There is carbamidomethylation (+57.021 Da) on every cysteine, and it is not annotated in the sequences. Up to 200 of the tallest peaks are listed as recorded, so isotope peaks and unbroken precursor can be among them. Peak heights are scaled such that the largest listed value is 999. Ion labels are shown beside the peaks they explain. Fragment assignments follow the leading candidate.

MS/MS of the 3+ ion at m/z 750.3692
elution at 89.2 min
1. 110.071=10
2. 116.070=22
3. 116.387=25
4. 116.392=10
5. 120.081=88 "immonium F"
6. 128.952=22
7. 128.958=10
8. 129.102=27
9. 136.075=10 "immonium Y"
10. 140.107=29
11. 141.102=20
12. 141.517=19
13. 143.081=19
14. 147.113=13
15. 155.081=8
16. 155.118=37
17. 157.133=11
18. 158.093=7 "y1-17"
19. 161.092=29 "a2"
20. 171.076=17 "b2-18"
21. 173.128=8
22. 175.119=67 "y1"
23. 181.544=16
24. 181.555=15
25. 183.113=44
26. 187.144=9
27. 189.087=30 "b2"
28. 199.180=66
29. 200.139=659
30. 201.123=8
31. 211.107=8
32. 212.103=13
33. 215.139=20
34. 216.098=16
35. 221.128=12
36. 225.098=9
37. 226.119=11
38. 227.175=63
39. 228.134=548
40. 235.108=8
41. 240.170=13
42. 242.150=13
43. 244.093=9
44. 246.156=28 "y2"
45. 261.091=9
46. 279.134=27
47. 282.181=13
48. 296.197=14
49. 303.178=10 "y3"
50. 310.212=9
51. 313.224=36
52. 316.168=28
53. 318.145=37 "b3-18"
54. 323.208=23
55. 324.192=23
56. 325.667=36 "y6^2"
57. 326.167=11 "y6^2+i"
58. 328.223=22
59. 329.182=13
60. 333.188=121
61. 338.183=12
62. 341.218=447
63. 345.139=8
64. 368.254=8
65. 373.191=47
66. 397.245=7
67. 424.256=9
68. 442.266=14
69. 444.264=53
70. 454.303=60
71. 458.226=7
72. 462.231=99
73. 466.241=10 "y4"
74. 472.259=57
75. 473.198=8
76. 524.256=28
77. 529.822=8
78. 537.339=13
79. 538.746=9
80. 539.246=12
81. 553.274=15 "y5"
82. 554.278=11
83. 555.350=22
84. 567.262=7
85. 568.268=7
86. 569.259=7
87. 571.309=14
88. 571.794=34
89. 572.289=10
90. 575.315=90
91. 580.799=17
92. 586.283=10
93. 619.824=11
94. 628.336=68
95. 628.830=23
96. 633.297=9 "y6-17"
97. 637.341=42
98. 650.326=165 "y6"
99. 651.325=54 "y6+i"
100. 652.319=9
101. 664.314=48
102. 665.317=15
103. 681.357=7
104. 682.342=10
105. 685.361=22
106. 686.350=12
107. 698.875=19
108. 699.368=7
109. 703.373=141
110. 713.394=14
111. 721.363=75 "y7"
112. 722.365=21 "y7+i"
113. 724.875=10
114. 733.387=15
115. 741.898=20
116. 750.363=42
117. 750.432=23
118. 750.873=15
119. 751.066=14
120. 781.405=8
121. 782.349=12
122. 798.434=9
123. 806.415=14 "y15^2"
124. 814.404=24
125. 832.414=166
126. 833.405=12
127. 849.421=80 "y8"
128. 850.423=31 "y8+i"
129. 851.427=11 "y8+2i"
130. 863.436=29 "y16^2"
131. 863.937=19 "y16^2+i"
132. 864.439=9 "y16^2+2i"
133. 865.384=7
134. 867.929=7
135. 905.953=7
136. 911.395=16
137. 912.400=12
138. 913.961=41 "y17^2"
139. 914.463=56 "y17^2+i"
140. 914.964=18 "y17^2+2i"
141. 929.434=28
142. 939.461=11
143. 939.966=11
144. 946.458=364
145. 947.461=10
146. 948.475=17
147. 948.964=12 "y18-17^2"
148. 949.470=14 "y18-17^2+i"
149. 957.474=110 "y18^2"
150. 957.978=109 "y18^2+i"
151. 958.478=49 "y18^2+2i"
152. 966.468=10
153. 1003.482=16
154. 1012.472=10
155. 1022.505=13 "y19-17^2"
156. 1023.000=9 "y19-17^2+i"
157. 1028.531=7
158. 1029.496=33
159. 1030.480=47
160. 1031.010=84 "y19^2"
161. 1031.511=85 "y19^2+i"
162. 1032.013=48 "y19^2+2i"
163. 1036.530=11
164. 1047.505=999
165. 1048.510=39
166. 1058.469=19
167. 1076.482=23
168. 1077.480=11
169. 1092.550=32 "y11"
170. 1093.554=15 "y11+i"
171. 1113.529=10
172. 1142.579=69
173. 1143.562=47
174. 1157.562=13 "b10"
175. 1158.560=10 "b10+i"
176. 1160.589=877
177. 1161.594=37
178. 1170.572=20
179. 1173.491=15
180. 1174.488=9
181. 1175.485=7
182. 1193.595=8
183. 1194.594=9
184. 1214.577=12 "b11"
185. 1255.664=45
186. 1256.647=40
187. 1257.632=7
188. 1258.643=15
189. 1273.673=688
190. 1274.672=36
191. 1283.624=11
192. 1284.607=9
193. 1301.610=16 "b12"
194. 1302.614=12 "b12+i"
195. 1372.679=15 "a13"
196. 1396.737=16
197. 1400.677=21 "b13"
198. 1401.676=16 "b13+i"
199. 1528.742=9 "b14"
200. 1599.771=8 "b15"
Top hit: STFSTNYRSLGSVQAPSYGAR
Probability: 0.90
Elemental formula: C97H149N29O33
Cleavages seen: 16 of 20
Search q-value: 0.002
Organism: Homo sapiens

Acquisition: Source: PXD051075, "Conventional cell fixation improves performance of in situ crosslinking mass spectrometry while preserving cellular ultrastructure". Species listed for the study: Escherichia coli and Homo sapiens. Conditions of this sample: strain: A549; material: cells; treatment: 4% formaldehyde fixation; dose: 1 mM labeling reagent; time: 30 min labeling; medium: Ham's F-12K with 10% FBS. Cleaved with trypsin. Fragmentation by HCD; spectra measured on Orbitrap Eclipse.